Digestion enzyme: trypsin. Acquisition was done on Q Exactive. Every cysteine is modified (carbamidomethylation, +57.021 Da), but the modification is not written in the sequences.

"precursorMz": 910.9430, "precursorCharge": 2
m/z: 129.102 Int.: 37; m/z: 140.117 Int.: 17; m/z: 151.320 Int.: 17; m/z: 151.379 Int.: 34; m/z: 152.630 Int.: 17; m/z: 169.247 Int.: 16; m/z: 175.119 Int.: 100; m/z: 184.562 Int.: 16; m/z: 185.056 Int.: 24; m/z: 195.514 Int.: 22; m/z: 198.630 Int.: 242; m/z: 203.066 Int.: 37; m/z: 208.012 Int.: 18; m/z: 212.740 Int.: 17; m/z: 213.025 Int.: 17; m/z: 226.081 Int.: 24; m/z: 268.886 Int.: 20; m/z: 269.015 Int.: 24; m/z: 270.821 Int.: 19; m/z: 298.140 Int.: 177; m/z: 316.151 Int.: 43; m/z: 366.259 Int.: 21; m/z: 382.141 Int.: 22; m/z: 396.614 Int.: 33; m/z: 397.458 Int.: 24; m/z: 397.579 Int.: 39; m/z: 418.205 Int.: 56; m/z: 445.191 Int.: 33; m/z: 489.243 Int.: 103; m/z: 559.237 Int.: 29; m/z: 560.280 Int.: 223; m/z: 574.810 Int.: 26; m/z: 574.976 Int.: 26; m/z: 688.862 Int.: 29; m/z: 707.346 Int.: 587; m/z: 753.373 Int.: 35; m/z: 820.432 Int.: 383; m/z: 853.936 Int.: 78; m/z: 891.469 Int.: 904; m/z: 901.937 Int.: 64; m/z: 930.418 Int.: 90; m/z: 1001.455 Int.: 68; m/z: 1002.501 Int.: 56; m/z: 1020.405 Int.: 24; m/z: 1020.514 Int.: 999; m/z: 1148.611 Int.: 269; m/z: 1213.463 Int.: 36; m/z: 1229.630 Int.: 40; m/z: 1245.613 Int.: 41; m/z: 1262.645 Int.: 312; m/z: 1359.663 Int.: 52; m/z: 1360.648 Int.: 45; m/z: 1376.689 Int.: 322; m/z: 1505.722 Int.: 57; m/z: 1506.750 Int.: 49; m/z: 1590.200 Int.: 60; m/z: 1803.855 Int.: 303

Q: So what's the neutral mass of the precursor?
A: The neutral mass is 1819.871 Da, from (m/z − 1.00728) × 2.

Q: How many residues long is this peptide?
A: 16 residues in total.

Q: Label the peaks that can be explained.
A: 175.119 is y1, 418.205 is y3, 489.243 is y4, 560.280 is y5, 707.346 is y6, 820.432 is y7, 891.469 is y8, 1020.514 is y9, 1148.611 is y10, 574.810 is y10++, 1262.645 is y11, 1376.689 is y12, 753.373 is y13++, 203.066 is b2, 316.151 is b3, 445.191 is b4, 559.237 is b5, 930.418 is b8, 1001.455 is b9, 1002.501 is y9-H2O, 1359.663 is y12-NH3, 185.056 is b2-H2O, 298.140 is b3-H2O, 901.937 is precursor-H2O++

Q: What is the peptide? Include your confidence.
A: DSLENNKEAIFAANER
ID confidence: 99%

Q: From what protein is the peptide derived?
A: Gamma-glutamyl phosphate reductase (proA, A0A0B7GY54, Treponema phagedenis), residues 32 to 47.

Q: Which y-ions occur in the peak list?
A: y1, y3, y4, y5, y6, y7, y8, y9, y10, y11, y12 and y13.